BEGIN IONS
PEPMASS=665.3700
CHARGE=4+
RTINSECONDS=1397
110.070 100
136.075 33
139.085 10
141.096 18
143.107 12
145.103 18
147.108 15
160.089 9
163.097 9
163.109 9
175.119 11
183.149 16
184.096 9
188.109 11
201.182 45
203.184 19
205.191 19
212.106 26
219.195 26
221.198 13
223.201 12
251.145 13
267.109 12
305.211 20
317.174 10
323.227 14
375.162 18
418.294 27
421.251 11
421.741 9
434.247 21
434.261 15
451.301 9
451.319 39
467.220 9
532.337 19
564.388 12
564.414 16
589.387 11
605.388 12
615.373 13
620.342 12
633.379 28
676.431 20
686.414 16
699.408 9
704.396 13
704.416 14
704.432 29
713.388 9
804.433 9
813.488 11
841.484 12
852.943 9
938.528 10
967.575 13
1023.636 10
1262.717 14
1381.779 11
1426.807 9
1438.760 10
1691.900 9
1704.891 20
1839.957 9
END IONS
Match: (itraq8)-INTAHPIPNYHEAANFLK(itraq8), 0.99
Molecular formula: C108[13C]14H188N32[15N]2O32 | Error: -1.1 ppm | Intensity explained: 44% | Stretches of unproven order: P8-N9, H11-E12, A13-L17
Fragment matches:
ion	m/z
imm H	110.07
imm Y	136.08
intact tag	305.21
b1	418.29
b5^2	421.25
y1	451.32
b2	532.34
a3	605.39
b3-H2O	615.37
b3	633.38
a4	676.43
b4-H2O	686.41
b10-H2O^2	704.40
b4	704.43
b10^2	713.39
y11^2	804.43
a5	813.49
b5	841.48
b6	938.53
y6	967.58
b9	1262.72
b12	1691.90

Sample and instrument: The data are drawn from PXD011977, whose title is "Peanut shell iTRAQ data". Organism of origin: Arachis hypogaea. Sample conditions: run type: fraction series; material: shell; extract: high-pH reversed-phase peptide fraction; itraq channels: mixed treatment conditions. Digestion protease: trypsin. Spectrometer: TripleTOF 5600.